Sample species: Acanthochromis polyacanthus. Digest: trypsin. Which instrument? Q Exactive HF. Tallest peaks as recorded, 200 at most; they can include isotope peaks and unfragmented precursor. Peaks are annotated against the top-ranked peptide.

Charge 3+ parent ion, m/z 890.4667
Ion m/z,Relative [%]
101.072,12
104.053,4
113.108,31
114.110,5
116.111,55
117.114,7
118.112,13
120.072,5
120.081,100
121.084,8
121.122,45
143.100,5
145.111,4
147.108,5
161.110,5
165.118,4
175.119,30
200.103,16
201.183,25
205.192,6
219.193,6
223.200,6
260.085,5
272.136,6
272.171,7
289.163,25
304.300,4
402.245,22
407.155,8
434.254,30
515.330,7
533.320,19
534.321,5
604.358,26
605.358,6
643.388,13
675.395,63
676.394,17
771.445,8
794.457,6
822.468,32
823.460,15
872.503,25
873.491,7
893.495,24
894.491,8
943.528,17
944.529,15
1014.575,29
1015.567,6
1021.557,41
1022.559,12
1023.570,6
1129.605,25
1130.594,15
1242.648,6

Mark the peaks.
y1 175.12, y2 289.16, y3 402.25, y4 515.33, y5 643.39, y6 771.45, y7 872.50, y8 943.53, y9 1014.58, y10 1129.61, b1 434.25, b2 533.32, b3 604.36, b4 675.40, b5 822.47, b6 893.50, b7 1021.56, y2-NH3 272.14, internal AQ 200.10, internal GSD 260.09, internal FGSD 407.16, immonium Q 101.07, reporter 113.11, reporter 114.11, reporter 116.11, reporter 117.11, reporter 118.11, reporter 121.12, b2 iso1 534.32, b3 iso1 605.36, b4 iso1 676.39, b6 iso1 894.49, y8 iso1 944.53, b7 iso1 1022.56, b7 iso2 1023.57

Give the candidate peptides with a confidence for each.
(itraq8)-EVAAFAQFGSDLDAATQQLLNR
ID confidence: 99%

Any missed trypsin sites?
Missed cleavages: none.

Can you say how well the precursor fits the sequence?
The m/z calculates to 890.4661, so the error is +0.7 ppm.

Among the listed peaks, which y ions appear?
y1, y2, y3, y4, y5, y6, y7, y8, y9 and y10.